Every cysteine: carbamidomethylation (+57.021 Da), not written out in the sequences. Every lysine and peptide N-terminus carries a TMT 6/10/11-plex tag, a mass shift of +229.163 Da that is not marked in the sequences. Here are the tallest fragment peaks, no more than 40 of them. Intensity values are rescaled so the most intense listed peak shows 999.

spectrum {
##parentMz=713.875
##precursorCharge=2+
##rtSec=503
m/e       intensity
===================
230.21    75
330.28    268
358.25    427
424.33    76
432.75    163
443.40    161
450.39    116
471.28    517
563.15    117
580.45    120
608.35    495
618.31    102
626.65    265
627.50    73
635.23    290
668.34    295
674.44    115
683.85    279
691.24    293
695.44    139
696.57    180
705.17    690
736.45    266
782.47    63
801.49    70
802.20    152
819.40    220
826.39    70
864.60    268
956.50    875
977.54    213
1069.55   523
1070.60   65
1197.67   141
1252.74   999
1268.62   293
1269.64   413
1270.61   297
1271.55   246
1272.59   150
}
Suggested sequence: QIHQQLCDR
Match probability: 99%
Other candidates: none
PTMs: only the fixed ones; Monoisotopic mass: 1425.7350 Da; Matched intensity: 65%; Bond coverage: 7 of 8; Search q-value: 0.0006; Precursor neutral mass: 1425.735 Da; Residues whose order the peaks leave open: C7-D8
Assignments:
330.28 a1
358.25 b1
432.75 b5++
443.40 a2
450.39 y3
471.28 b2
563.15 y4
580.45 a3
608.35 b3
691.24 y5
705.17 p-H2O++
736.45 b4
801.49 y6-H2O
819.40 y6
864.60 b5
956.50 y7
977.54 b6
1069.55 y8
1070.60 y8 13C
1252.74 b8

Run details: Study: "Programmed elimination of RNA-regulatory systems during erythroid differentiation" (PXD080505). Organisms in this study: Homo sapiens and Mus musculus. Sample conditions: material: sorted blood reticulocytes; method: TMT multiplexed, SPS-MS3 with FAIMS; fraction: BPRP fraction 12. Enzyme: trypsin. Method used for fragmentation: CID. Fragment m/z values are accurate only to about 0.5.